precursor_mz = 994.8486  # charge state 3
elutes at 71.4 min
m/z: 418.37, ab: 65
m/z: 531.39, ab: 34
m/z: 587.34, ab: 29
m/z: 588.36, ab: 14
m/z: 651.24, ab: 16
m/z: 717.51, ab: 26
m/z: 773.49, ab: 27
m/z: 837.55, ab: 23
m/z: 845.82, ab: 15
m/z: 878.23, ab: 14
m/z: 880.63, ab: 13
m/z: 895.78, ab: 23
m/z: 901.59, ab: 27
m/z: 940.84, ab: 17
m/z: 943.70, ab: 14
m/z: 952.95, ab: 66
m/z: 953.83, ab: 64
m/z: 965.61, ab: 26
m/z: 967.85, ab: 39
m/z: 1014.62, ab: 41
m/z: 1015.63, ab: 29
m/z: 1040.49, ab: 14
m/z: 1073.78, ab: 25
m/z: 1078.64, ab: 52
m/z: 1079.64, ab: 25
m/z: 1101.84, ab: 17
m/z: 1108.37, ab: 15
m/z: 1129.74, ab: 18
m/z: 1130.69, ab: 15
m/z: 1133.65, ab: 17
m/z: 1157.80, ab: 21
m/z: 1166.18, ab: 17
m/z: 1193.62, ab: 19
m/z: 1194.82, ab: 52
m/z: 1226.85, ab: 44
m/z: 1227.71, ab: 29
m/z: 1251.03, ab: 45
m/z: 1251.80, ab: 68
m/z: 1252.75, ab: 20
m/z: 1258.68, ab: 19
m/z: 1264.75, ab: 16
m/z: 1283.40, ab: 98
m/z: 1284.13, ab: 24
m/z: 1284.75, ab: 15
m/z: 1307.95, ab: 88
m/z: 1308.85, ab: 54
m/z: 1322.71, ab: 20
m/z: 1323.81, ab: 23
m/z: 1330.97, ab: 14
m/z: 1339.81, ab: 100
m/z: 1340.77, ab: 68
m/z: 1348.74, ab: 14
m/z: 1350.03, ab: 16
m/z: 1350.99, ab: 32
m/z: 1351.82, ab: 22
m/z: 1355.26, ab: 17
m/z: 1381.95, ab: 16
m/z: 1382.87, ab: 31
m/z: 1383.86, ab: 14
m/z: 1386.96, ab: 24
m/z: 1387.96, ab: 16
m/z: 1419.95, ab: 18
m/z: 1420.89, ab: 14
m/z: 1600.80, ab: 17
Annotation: 418.37 = b1; 531.39 = b2; 651.24 = y5; 717.51 = b4; 837.55 = y7; 878.23 = y12^2+; 880.63 = b5; 895.78 = b10^2+; 952.95 = b11^2+; 965.61 = y8; 1040.49 = b6; 1073.78 = b13^2+; 1078.64 = y9; 1079.64 = y9 isotope; 1108.37 = b14-18^2+; 1133.65 = y16^2+; 1157.80 = b15-18^2+; 1193.62 = y10; 1226.85 = y18^2+; 1283.40 = y19^2+; 1322.71 = y11; 1355.26 = b18^2+
Top hit: [iTRAQ8plex]-ILGEYC[Carbamidomethyl]STK[iTRAQ8plex]EDIQSVM[Oxidation]TEVR
How sure: high
Modifications: an iTRAQ 8-plex tag on the N-terminus, carbamidomethylation on C6, an iTRAQ 8-plex tag on K9 and oxidation on M16
Molecular formula: C113[13C]14H212N32[15N]2O43S2
Monoisotopic mass: 2981.5299 Da
Matched intensity: 35%
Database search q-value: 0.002
From protein: Coatomer subunit beta (Copb1, P23514)
Residues: 461-480
Observed mass: 2981.524 Da
Cleavage: one end was not made by the enzyme

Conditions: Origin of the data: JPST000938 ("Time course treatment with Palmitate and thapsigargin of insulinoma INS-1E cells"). This sample is of Rattus rattus origin. Experimental condition: material: INS-1E insulinoma cells; strain: INS-1E. Digestion was done with trypsin. MS instrument: LTQ Orbitrap Velos | fragmentation: CID. MS2 resolution: low (0.5 m/z tolerance).